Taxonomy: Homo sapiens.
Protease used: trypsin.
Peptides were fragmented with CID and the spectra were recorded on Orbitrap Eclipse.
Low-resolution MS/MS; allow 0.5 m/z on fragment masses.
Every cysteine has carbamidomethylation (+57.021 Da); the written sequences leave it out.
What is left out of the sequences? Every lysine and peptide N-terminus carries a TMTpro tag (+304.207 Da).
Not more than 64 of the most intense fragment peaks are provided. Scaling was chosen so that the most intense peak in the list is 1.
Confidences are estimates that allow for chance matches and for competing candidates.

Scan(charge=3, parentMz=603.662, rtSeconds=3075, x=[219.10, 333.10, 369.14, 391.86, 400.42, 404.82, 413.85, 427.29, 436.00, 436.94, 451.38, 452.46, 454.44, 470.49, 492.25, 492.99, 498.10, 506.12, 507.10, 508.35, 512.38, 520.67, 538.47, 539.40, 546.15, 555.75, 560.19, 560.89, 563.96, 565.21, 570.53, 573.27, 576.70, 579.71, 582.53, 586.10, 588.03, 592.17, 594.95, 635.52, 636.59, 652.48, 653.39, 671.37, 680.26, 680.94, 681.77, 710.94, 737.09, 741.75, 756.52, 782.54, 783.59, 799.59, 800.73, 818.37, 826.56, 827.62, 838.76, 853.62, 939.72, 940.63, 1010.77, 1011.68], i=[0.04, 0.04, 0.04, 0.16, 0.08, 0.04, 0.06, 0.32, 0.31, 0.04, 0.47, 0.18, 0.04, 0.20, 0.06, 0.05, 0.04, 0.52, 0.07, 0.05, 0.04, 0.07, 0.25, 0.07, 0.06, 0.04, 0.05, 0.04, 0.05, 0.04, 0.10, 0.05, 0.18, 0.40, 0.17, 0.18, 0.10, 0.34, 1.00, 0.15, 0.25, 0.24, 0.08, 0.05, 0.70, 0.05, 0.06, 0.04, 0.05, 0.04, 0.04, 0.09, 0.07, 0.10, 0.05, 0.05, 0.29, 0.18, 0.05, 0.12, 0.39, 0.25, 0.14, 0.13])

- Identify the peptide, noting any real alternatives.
  FTDSAIAM[+15.9949]NSK (0.99)

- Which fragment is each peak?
  400.42  y(4)^2
413.85  b(5)^2
436.00  y(5)^2
451.38  y(1)
470.49  b(6)^2
506.12  b(7)^2
538.47  y(2)
539.40  y(2) iso1
570.53  b(8)-H2O^2
579.71  b(8)^2
635.52  y(3)-NH3
636.59  b(9)^2
652.48  y(3)
653.39  y(3) iso1
680.26  b(10)^2
782.54  y(4)-NH3
799.59  y(4)
800.73  y(4) iso1
826.56  b(5)
827.62  b(5) iso1
853.62  y(5)-NH3
939.72  b(6)
940.63  b(6) iso1
1010.77  b(7)

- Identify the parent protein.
  Ataxin-2-like protein (ATXN2L, Q8WWM7), residues 208 to 218.

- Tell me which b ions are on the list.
  b5, b6, b7, b8, b9 and b10.